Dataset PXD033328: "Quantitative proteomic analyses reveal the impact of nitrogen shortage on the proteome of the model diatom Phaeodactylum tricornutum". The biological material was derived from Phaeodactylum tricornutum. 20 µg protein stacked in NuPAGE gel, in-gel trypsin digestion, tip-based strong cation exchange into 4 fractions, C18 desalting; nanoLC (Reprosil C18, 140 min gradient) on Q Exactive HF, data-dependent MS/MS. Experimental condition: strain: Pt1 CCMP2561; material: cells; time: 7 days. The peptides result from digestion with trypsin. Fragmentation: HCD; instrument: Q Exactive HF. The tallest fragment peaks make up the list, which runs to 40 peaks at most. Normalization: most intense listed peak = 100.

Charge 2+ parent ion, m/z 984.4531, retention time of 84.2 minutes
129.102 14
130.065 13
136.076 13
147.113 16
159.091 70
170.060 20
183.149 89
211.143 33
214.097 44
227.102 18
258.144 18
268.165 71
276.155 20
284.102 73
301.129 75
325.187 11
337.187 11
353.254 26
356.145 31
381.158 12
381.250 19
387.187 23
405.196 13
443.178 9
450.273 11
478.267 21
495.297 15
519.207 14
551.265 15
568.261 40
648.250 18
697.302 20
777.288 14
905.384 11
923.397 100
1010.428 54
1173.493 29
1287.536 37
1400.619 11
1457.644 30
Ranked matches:
#1 WNPLGLNYSPEEYEEK (99%)
Chemical formula: C90H126N20O30
Theoretical neutral mass: 1966.8949 Da
Share of listed intensity explained: 86%
Bond coverage: 12 of 15
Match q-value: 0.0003
Peaks accounted for:
mz,ion
129.102,y1-H2O
136.076,imm(Y)
147.113,y1
159.091,imm(W)
183.149,PL-CO internal
211.143,PL internal
227.102,PE internal
258.144,y2-H2O
268.165,PLG internal
276.155,y2
284.102,b2-NH3
301.129,b2
325.187,NPL internal
356.145,PEE internal
381.158,b3-NH3
381.250,PLGL internal
387.187,y3-H2O
405.196,y3
443.178,SPEE internal
519.207,PEEY internal
551.265,b5-NH3
568.261,y4
648.250,PEEYE internal
697.302,y5
777.288,PEEYEE internal
905.384,y7-H2O
923.397,y7
1010.428,y8
1173.493,y9
1287.536,y10
1400.619,y11
1457.644,y12